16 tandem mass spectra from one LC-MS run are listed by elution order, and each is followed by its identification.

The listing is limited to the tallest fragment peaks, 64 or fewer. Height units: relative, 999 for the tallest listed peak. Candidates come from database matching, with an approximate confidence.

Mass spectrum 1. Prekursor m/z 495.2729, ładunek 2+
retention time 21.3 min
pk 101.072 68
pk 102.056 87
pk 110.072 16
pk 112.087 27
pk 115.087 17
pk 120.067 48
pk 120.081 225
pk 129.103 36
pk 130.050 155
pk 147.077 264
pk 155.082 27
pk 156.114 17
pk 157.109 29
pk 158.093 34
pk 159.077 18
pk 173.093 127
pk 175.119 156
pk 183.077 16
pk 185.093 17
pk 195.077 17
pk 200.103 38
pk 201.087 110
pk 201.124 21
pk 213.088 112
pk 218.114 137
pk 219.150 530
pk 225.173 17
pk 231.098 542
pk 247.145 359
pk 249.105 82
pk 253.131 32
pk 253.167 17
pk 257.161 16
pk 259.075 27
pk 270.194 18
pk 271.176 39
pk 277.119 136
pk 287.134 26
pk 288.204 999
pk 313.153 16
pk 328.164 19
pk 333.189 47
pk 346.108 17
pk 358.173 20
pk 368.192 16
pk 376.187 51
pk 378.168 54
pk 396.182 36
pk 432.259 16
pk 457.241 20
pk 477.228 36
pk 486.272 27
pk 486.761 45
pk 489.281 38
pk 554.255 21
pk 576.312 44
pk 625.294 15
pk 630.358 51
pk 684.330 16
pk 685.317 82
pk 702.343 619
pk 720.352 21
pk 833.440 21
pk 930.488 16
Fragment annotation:
E immonium 102.056
R-NH3 immonium 112.087
y_1-H2O+ 157.109
y_1-NH3+ 158.093
y_1+ 175.119
b_2-NH3+ 253.167
b_2+ 270.194
y_2-NH3+ 271.176
y_2+ 288.204
b_4+ 486.272
precursor-NH3++ 486.761
b_6-H2O+ 684.330
b_6-NH3+ 685.317
b_6+ 702.343
y_6+ 720.352
y_7+ 833.440
Best candidate: RLSETDIR
P(correct): 0.98
Next best: -

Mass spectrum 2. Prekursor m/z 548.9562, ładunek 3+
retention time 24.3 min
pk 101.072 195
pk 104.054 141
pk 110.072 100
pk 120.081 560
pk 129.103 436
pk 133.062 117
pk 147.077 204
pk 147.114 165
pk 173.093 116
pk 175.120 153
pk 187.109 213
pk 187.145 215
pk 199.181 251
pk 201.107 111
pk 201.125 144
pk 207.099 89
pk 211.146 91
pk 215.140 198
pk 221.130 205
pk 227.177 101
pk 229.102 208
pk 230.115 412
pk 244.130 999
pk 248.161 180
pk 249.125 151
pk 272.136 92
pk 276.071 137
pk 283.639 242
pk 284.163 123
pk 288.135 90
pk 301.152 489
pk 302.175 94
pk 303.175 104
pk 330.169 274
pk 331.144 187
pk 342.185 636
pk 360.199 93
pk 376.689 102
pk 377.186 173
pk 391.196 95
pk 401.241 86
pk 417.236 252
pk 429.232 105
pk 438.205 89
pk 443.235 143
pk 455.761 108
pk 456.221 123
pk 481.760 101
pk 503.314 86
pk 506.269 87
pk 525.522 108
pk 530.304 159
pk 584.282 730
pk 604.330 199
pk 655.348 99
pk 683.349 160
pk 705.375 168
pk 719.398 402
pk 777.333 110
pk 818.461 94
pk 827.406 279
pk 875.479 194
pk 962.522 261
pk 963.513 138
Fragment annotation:
Q immonium 101.072
y_1-H2O+ 129.103
y_1+ 147.114
internal VSG 244.130
b_2+ 272.136
b_5-H2O++ 283.639
y_6++ 360.199
b_7-H2O++ 376.689
b_7-NH3++ 377.186
y_8-H2O++ 429.232
b_4-H2O+ 438.205
b_4+ 456.221
y_9++ 481.760
y_4+ 503.314
b_5+ 584.282
b_6+ 683.349
y_6+ 719.398
y_7+ 818.461
b_8+ 827.406
y_8+ 875.479
y_9+ 962.522
Best candidate: RDPSQVSGVSEEKVK
P(correct): 0.99
Next best: -

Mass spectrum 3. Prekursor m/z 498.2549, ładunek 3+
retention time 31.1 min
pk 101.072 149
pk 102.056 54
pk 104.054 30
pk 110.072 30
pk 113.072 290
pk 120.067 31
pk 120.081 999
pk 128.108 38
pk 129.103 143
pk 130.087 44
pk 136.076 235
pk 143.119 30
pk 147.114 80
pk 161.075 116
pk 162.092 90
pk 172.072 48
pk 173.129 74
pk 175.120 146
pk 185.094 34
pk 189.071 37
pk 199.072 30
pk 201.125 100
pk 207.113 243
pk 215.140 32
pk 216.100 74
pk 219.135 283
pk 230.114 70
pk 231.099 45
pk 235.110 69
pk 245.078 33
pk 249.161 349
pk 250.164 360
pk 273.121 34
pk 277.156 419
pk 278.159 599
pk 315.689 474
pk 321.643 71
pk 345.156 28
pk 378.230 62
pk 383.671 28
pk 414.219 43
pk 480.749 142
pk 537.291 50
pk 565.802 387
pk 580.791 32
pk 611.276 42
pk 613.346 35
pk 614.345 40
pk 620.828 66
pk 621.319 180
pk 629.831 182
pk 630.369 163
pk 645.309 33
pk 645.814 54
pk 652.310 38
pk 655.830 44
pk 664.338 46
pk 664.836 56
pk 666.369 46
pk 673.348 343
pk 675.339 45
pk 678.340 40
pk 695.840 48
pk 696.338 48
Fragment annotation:
Q immonium 101.072
F immonium 120.081
internal LS-CO 173.129
y_1+ 175.120
internal LS 201.125
a_2+ 207.113
internal SQ 216.100
b_2+ 235.110
internal SQG 273.121
y_5++ 315.689
b_3-H2O+ 345.156
y_8++ 480.749
y_9++ 537.291
y_10++ 565.802
y_5-NH3+ 613.346
y_11-H2O++ 620.828
y_11-NH3++ 621.319
y_11++ 629.831
y_5+ 630.369
y_12-H2O++ 664.338
y_12-NH3++ 664.836
y_12++ 673.348
Best candidate: FSQGLSQDPTTRR
P(correct): 0.99
Next best: -

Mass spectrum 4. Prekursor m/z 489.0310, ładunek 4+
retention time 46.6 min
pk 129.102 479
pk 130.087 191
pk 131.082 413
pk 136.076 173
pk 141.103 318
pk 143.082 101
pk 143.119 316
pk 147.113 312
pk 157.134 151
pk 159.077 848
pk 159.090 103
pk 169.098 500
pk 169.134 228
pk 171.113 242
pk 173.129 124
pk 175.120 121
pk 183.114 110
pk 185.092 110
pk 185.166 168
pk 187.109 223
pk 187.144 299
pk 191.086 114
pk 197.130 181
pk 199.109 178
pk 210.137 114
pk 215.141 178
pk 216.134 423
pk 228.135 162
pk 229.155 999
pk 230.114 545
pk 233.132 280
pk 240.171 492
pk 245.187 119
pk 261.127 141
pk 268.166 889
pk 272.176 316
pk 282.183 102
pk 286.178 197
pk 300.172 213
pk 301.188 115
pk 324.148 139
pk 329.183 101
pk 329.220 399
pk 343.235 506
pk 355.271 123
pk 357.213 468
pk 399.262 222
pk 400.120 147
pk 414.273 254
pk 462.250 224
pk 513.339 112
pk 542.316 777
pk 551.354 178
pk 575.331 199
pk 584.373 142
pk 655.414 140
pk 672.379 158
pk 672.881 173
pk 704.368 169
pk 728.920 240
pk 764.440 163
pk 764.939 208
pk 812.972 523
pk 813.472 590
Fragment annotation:
y_1-H2O+ 129.102
y_1-NH3+ 130.087
a_2+ 131.082
y_1+ 147.113
b_2+ 159.077
internal GAV 228.135
y_2-NH3+ 229.155
b_3+ 230.114
internal AVP 268.166
internal PAI 282.183
a_4+ 301.188
b_4+ 329.183
internal ISK 329.220
y_3+ 343.235
y_4+ 414.273
y_5+ 513.339
y_16+++ 542.316
y_17+++ 575.331
y_6+ 584.373
y_7+ 655.414
y_13++ 672.379
y_13++ M+1 672.881
y_14++ 728.920
y_15++ 764.440
y_15++ M+1 764.939
y_16++ 812.972
y_16++ M+1 813.472
Best candidate: TGAVPAISKSEKEAAVAPVK
P(correct): 0.99
Next best: -

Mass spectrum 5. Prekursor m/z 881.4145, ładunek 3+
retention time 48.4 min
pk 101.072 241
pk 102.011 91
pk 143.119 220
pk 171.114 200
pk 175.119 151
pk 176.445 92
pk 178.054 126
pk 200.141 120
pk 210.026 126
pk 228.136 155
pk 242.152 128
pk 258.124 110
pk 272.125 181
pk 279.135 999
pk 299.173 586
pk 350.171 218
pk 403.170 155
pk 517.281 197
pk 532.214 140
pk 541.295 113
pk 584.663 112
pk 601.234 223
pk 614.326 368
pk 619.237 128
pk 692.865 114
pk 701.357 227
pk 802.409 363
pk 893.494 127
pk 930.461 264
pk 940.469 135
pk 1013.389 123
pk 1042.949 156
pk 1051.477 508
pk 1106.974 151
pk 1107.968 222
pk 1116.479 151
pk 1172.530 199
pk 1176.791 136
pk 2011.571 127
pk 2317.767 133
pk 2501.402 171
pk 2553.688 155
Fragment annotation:
Q immonium 101.072
a_2+ 143.119
b_2+ 171.114
y_1+ 175.119
internal LQ 242.152
b_3+ 299.173
y_4+ 517.281
b_5+ 541.295
y_5+ 614.326
y_6+ 701.357
y_7+ 802.409
y_8+ 930.461
y_19-NH3++ 1042.949
y_19++ 1051.477
y_20-H2O++ 1106.974
y_21++ 1172.530
Best candidate: GLQLEPGRSEEEGNSEQTSPNVER
P(correct): 0.90
Next best: -

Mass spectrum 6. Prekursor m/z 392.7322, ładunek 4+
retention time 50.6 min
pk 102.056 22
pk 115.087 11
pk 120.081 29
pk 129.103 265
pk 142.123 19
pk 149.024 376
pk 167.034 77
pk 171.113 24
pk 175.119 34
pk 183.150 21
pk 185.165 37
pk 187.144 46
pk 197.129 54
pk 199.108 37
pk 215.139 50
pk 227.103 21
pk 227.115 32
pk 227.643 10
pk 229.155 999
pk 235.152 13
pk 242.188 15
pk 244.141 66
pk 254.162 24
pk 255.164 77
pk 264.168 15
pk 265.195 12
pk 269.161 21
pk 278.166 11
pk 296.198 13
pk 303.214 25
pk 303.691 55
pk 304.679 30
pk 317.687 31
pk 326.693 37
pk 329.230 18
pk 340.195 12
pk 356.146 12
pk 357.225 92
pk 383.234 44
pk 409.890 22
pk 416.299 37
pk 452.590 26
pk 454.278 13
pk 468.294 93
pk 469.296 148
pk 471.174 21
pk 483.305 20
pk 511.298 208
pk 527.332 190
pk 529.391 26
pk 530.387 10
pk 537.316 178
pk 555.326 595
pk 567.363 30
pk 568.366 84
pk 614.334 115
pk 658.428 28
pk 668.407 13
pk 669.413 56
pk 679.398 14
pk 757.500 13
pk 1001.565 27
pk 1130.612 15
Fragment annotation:
E immonium 102.056
y_1+ 175.119
a_2+ 185.165
y_4++ 265.195
y_2+ 303.214
y_10+++ 409.890
y_3+ 416.299
y_11+++ 452.590
y_10++ 614.334
y_5+ 658.428
y_6+ 757.500
y_8+ 1001.565
y_9+ 1130.612
Best candidate: VIKPEEDVEIIKR
P(correct): 0.90
Next best: -

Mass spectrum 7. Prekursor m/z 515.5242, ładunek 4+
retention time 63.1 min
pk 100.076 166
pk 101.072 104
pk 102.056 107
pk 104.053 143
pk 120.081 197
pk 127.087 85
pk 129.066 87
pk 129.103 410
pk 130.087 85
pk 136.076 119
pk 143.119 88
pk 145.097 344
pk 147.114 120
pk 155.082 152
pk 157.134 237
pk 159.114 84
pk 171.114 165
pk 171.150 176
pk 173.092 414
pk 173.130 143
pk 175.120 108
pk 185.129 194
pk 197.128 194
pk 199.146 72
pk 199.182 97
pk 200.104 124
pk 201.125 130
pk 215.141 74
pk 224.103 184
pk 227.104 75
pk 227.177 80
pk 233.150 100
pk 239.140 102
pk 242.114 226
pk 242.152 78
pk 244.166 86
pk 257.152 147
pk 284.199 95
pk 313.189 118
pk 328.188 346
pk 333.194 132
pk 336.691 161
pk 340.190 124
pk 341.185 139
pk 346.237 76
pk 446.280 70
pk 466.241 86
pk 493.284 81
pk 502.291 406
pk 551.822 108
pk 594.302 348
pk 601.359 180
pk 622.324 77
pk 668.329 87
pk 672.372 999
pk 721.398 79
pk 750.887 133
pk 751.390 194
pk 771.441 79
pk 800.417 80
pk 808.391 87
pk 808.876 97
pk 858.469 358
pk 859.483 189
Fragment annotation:
Q immonium 101.072
E immonium 102.056
F immonium 120.081
Y immonium 136.076
a_2+ 143.119
b_2+ 171.114
y_1+ 175.120
b_3+ 242.152
b_4+ 313.189
y_3+ 466.241
y_5+ 594.302
y_14++ 750.887
y_14++ M+1 751.390
y_15++ 800.417
Best candidate: LGAAFVGLGKHEDAVGAYQR
P(correct): 0.90
Next best: -

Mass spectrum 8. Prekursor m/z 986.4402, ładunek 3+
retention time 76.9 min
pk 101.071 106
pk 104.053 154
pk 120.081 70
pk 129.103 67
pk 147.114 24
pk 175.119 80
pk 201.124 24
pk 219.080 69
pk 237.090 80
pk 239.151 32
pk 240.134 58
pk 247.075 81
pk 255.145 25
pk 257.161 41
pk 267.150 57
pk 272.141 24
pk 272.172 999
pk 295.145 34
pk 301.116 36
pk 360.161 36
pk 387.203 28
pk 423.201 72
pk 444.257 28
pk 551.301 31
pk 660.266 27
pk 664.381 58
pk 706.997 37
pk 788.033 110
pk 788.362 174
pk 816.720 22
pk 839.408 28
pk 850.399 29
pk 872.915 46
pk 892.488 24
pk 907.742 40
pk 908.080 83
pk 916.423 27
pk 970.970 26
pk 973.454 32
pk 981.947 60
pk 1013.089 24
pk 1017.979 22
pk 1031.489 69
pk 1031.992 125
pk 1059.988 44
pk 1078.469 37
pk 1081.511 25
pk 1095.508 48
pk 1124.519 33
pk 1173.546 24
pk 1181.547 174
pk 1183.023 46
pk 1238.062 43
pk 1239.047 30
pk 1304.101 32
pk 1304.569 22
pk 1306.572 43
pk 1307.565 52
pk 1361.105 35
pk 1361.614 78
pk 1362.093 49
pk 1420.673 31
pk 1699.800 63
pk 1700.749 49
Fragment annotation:
M immonium 104.053
y_2-H2O+ 219.080
y_2+ 237.090
b_16++ 872.915
b_17++ 916.423
b_18-NH3++ 973.454
b_18++ 981.947
b_19++ 1031.489
b_19++ M+1 1031.992
b_20++ 1059.988
b_21++ 1095.508
b_23++ 1181.547
b_24++ 1238.062
b_26++ 1361.105
b_26++ M+1 1361.614
Best candidate: SGSLAEKYNAVRHESDSMVGAGDIMDMS
P(correct): 0.90
Next best: -

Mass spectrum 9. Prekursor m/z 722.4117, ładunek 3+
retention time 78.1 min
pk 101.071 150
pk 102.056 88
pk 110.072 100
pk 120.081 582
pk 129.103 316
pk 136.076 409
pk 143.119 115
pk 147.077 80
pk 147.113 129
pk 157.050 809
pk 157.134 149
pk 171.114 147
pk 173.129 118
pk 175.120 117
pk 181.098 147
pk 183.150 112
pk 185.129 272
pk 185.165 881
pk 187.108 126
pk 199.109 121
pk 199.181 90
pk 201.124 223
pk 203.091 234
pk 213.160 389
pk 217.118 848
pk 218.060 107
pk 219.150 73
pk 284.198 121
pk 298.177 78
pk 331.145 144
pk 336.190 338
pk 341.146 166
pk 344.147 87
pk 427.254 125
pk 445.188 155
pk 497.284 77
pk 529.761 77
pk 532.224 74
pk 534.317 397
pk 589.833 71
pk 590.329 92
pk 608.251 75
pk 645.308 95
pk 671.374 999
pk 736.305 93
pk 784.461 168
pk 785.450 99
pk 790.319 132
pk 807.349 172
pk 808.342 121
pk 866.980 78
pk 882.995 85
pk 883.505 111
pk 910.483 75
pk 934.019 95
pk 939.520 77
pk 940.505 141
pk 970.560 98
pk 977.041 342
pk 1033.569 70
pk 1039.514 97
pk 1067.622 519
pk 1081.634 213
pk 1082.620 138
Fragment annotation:
Q immonium 101.071
E immonium 102.056
y_1-H2O+ 129.103
y_1+ 147.113
a_2+ 185.165
b_2+ 213.160
internal DID 344.147
y_9++ 534.317
y_10-NH3++ 589.833
y_10-NH3++ M+1 590.329
y_6-H2O+ 784.461
y_6-NH3+ 785.450
y_15++ 882.995
b_9+ 970.560
y_17++ 977.041
y_18++ 1033.569
y_9+ 1067.622
Best candidate: VLSTDIDLLQPPAELEKRK
P(correct): 0.90
Next best: -

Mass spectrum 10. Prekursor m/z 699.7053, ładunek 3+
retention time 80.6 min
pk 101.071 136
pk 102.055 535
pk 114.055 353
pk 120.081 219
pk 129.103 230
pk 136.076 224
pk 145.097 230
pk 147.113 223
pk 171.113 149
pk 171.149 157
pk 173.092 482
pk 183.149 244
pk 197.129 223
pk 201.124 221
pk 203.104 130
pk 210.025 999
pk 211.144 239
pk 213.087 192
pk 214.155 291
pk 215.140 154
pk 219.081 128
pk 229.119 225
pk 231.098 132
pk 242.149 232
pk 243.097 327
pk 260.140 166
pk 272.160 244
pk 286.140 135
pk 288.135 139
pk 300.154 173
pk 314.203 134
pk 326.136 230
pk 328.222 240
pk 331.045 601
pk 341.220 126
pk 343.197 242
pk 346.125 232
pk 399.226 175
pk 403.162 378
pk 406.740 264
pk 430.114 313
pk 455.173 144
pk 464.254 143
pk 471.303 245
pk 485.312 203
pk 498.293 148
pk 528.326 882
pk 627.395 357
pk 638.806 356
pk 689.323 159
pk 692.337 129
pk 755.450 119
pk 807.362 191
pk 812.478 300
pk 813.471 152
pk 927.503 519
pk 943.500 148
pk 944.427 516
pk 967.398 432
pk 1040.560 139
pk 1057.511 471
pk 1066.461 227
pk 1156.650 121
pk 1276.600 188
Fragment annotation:
E immonium 102.055
y_1-H2O+ 129.103
y_1+ 147.113
internal LDG 286.140
y_6++ 314.203
internal ILDG 399.226
y_9++ 406.740
y_10++ 464.254
y_4+ 471.303
y_5+ 528.326
y_6+ 627.395
y_8+ 755.450
y_9+ 812.478
y_10+ 927.503
b_8+ 944.427
b_9+ 1057.511
Best candidate: DSLDRVEEILDGGAVGPARK
P(correct): 0.90
Next best: -

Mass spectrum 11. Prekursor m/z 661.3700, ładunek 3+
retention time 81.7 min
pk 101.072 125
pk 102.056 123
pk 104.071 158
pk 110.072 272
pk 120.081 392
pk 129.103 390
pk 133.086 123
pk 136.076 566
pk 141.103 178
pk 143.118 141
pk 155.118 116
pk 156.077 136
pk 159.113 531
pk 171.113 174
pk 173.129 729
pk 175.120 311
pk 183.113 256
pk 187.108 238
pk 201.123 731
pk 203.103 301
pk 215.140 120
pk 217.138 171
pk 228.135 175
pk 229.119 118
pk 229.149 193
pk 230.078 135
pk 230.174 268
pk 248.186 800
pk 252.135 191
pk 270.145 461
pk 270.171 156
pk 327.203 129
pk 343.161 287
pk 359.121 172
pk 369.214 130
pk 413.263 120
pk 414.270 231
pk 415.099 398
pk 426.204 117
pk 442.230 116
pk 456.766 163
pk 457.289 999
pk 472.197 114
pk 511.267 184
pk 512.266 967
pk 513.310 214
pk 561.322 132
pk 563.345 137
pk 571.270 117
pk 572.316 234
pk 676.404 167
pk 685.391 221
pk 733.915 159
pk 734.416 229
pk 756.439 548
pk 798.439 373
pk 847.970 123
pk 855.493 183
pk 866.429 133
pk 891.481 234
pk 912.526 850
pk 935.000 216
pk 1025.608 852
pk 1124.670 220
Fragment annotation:
E immonium 102.056
internal LG-CO 143.118
internal SV-CO 159.113
internal LG 171.113
a_2+ 173.129
y_1+ 175.120
b_2-H2O+ 183.113
internal SV 187.108
b_2+ 201.123
internal NL 228.135
internal VE 229.119
y_4++ 229.149
internal DN 230.078
b_3-H2O+ 270.145
internal NLV 327.203
internal DNL 343.161
internal EDN 359.121
b_4-H2O+ 369.214
internal DNLV 442.230
y_9++ 456.766
y_4+ 457.289
y_10++ 513.310
y_5+ 572.316
y_13++ 676.404
y_6+ 685.391
y_14++ 733.915
y_14++ M+1 734.416
y_7+ 756.439
y_15++ 798.439
y_16++ 847.970
y_8+ 855.493
y_17++ 891.481
y_9+ 912.526
y_18++ 935.000
y_10+ 1025.608
y_11+ 1124.670
Best candidate: LSSVEDNLVLGVALDGPKR
P(correct): 0.99
Next best: -

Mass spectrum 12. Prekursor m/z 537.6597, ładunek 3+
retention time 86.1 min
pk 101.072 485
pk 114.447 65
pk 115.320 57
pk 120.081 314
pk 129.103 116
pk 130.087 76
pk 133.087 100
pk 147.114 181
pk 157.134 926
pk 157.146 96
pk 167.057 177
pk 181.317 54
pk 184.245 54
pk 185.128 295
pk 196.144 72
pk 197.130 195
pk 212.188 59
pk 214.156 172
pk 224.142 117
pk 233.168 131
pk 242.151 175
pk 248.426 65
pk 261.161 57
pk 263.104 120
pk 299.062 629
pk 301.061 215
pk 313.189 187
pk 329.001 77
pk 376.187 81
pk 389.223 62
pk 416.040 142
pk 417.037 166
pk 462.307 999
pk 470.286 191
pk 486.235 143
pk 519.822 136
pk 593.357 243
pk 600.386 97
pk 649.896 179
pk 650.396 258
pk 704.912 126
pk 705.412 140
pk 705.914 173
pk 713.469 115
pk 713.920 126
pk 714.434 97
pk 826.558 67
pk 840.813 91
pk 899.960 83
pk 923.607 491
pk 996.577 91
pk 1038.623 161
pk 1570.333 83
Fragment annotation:
Q immonium 101.072
F immonium 120.081
y_1-H2O+ 129.103
y_1-NH3+ 130.087
y_1+ 147.114
a_2+ 157.134
b_2+ 185.128
internal LQ-CO 214.156
internal LF-CO 233.168
internal LQ 242.151
internal LF 261.161
internal FD 263.104
b_3+ 313.189
internal LFD 376.187
internal QLF 389.223
y_8++ 462.307
y_9++ 519.822
y_10++ 593.357
y_5+ 600.386
y_11++ 649.896
y_11++ M+1 650.396
y_12-H2O++ 704.912
y_12-NH3++ 705.412
y_12-NH3++ M+1 705.914
y_6+ 713.469
y_12++ 713.920
y_7+ 826.558
y_8+ 923.607
y_9+ 1038.623
Best candidate: ALQLFDPLLRPSLK
P(correct): 0.99
Next best: -

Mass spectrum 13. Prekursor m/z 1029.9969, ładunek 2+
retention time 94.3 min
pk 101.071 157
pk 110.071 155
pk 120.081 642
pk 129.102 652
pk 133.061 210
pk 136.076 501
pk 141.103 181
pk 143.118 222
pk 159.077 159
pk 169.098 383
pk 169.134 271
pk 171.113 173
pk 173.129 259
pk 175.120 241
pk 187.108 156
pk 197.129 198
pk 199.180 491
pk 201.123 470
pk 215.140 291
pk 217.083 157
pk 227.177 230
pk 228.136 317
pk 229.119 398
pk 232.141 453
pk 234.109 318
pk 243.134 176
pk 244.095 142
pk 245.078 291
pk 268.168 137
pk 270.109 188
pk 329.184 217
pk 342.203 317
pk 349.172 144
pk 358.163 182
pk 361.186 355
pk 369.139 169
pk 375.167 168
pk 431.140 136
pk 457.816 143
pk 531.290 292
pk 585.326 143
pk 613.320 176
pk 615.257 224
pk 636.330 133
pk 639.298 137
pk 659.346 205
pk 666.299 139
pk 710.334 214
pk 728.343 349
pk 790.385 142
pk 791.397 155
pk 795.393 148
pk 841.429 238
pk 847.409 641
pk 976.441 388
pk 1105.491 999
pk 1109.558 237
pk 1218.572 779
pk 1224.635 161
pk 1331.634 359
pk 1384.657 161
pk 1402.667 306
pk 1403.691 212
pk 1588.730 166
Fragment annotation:
Q immonium 101.071
y_1+ 175.120
a_2+ 199.180
b_2+ 227.177
y_2+ 232.141
b_3+ 342.203
internal LDE 358.163
y_3+ 361.186
internal DEGE 431.140
y_5+ 531.290
b_6-H2O+ 639.298
y_6+ 659.346
b_7-H2O+ 710.334
b_7+ 728.343
y_7+ 790.385
b_8+ 841.429
y_8+ 847.409
y_9+ 976.441
y_10+ 1105.491
y_11+ 1218.572
Best candidate: LLDEGEALLEEGMQGLEGR
P(correct): 0.90
Next best: -

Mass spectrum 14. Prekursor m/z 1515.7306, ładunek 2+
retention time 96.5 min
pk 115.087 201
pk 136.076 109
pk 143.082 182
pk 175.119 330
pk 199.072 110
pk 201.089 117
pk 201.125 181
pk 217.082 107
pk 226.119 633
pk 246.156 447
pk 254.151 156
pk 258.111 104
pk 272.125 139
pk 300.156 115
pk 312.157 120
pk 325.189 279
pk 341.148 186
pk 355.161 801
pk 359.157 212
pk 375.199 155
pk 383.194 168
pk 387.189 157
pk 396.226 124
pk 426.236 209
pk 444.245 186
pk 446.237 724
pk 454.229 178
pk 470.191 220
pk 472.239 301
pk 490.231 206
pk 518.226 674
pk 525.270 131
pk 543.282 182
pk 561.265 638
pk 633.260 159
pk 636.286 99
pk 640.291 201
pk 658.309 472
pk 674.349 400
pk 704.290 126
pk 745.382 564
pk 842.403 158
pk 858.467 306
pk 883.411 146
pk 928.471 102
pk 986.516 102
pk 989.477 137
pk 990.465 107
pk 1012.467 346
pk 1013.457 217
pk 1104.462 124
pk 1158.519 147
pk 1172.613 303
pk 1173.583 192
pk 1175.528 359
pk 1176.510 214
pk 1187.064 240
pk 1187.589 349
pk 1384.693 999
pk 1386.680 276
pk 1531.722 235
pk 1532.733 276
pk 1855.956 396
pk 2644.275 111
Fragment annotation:
a_2+ 115.087
Y immonium 136.076
b_2+ 143.082
y_1+ 175.119
internal ES-H2O 199.072
internal AE 201.089
internal SL 201.125
internal ES 217.082
internal PQ 226.119
y_2+ 246.156
internal QE 258.111
b_3+ 272.125
internal LAD 300.156
internal PNL 325.189
b_4-H2O+ 341.148
internal PQE 355.161
b_4+ 359.157
y_3+ 375.199
internal SLAD 387.189
a_5+ 444.245
y_4+ 446.237
b_5-H2O+ 454.229
internal DPQE 470.191
b_5+ 472.239
internal PQEY 518.226
b_6-H2O+ 525.270
b_6+ 543.282
y_5+ 561.265
b_7-H2O+ 640.291
b_7+ 658.309
y_6+ 674.349
y_7+ 745.382
y_8+ 858.467
b_9+ 883.411
y_16++ 928.471
y_9+ 986.516
b_10+ 1012.467
y_10+ 1172.613
b_11+ 1175.528
y_20++ 1187.064
y_12+ 1384.693
y_16+ 1855.956
Best candidate: AAESLADPQEYPNLFPDWQLALDAEAR
P(correct): 0.99
Next best: -

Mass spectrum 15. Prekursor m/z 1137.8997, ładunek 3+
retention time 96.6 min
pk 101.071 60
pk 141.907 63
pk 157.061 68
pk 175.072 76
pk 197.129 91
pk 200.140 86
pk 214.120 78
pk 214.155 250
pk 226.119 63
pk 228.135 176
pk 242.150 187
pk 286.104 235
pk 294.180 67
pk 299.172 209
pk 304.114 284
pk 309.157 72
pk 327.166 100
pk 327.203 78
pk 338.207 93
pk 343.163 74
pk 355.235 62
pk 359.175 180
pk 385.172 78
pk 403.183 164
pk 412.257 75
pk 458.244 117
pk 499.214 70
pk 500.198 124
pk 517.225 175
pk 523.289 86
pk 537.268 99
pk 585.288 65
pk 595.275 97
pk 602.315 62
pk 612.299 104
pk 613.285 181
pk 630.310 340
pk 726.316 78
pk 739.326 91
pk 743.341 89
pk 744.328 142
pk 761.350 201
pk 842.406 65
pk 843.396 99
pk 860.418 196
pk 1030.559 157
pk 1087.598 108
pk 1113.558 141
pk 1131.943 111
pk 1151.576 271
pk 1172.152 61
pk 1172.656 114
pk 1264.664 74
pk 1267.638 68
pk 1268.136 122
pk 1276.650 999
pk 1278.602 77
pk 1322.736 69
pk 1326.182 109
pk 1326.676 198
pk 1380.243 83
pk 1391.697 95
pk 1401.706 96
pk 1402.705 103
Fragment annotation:
Q immonium 101.071
b_2-H2O+ 157.061
b_2+ 175.072
internal VP 197.129
internal NI-CO 200.140
internal VN 214.120
internal PGA 226.119
internal NI 228.135
b_3-H2O+ 286.104
y_2+ 294.180
b_3+ 304.114
internal PGAT 327.166
internal VNI 327.203
internal EVN 343.163
internal NIM 359.175
b_4-H2O+ 385.172
b_4+ 403.183
internal VNIM 458.244
b_5-H2O+ 499.214
b_5-NH3+ 500.198
b_5+ 517.225
y_4+ 537.268
a_6+ 602.315
b_6-H2O+ 612.299
b_6-NH3+ 613.285
b_6+ 630.310
b_7-H2O+ 743.341
b_7-NH3+ 744.328
b_7+ 761.350
b_8-H2O+ 842.406
b_8-NH3+ 843.396
b_8+ 860.418
y_19++ 1113.558
y_9+ 1151.576
y_10+ 1264.664
y_23-H2O++ 1267.638
y_23-NH3++ 1268.136
y_23++ 1276.650
y_24++ 1326.182
y_24++ M+1 1326.676
y_25++ 1391.697
Best candidate: SSEVNIMVPGATPEADLVEHALPEQFLNEFK
P(correct): 0.90
Next best: -

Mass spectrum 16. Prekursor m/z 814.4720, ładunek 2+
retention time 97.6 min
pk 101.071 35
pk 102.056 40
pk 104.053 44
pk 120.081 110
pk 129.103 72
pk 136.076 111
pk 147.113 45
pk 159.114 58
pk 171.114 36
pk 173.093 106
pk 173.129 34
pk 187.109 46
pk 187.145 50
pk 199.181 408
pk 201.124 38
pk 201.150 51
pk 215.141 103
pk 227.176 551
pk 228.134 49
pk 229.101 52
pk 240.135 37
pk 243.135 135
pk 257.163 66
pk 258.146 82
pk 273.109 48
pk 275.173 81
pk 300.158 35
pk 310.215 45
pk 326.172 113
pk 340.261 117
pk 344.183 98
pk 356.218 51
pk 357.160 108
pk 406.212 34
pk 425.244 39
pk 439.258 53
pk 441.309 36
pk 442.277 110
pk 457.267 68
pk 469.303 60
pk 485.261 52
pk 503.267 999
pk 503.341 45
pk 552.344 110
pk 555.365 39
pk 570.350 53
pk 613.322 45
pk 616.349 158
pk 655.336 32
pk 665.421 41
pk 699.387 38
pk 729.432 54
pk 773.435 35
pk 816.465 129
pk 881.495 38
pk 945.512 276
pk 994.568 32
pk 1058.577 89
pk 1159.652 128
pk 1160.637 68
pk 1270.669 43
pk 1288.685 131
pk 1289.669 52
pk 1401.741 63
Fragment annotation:
Q immonium 101.071
E immonium 102.056
M immonium 104.053
y_1-H2O+ 129.103
y_1+ 147.113
internal SL-CO 173.129
internal TI-CO 187.145
a_2+ 199.181
internal SL 201.124
internal TI 215.141
b_2+ 227.176
internal PM 229.101
internal LE 243.135
y_2-H2O+ 257.163
y_2-NH3+ 258.146
y_2+ 275.173
internal LET-H2O 326.172
b_3+ 340.261
internal LET 344.183
internal LLE 356.218
internal PMQ 357.160
y_3+ 406.212
a_4+ 441.309
internal LLET 457.267
b_4+ 469.303
y_4+ 503.267
b_5-H2O+ 552.344
b_5+ 570.350
y_5+ 616.349
b_6-H2O+ 665.421
y_6+ 729.432
y_7+ 816.465
b_8-H2O+ 881.495
y_8+ 945.512
b_9-H2O+ 994.568
y_9+ 1058.577
y_10+ 1159.652
y_11-H2O+ 1270.669
y_11+ 1288.685
Best candidate: LLLETIESLLPMQK
P(correct): 0.99
Next best: -

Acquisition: The sample was taken from Marchantia polymorpha. enzyme=trypsin. MS2 spectra: HCD, acquired on Q Exactive.